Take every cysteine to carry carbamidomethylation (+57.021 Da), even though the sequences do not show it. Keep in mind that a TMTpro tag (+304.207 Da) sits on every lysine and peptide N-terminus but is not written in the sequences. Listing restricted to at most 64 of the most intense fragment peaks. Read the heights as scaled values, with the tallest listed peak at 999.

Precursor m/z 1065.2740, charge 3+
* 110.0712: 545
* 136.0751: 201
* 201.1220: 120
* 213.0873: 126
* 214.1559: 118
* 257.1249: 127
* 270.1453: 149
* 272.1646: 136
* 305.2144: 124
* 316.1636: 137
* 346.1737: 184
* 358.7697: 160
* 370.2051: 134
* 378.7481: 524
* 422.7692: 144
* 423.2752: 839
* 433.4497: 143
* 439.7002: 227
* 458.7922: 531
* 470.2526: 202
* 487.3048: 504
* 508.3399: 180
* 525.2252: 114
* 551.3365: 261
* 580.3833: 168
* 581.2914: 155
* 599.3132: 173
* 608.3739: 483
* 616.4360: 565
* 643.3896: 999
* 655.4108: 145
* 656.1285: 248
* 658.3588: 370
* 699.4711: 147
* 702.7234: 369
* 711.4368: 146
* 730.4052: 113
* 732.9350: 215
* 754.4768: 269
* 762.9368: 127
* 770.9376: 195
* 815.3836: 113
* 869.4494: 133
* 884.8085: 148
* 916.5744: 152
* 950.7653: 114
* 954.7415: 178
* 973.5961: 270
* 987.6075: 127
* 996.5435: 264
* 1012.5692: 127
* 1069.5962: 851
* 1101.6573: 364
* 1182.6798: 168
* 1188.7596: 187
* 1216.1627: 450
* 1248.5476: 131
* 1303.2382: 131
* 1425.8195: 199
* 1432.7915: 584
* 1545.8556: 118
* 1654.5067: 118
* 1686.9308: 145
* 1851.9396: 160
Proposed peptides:
- VLVTGAAGQIAYSLLYSIGNGSVFGK: 90%
Modifications: only the fixed ones; Chemical formula: C135[13C]14H239N31[15N]4O41; Monoisotopic mass: 3192.8044 Da; Matched intensity: 28%; Precursor neutral mass: 3192.800 Da; Residues whose order the peaks leave open: V1-V3, T4-A7, I10-L14, Y16-S17, N20-S22, G25-K26
Interpreted peaks:
- imm(Y), 136.0751
- int. AGQ, 257.1249
- intact tag, 305.2144
- int. AGQI, 370.2051
- y2, 508.3399
- b3, 616.4360
- y3, 655.4108
- b4-H2O, 699.4711
- y4, 754.4768
- b7, 916.5744
- b8, 973.5961
- y7, 1012.5692
- y8, 1069.5962
- b9, 1101.6573
- y9, 1182.6798
- y11, 1432.7915
- y12, 1545.8556

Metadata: In terms of species, the sample is from Homo sapiens. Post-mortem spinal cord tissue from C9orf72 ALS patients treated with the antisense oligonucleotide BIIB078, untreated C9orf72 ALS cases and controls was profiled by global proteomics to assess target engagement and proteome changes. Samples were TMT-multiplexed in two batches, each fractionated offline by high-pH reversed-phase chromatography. Conditions of this sample: run type: fraction series; material: spinal cord tissue; extract: high-pH reversed-phase peptide fraction; fraction: 86. Digestion: trypsin. For these measurements the instrument was Orbitrap Astral and fragmentation was done by HCD.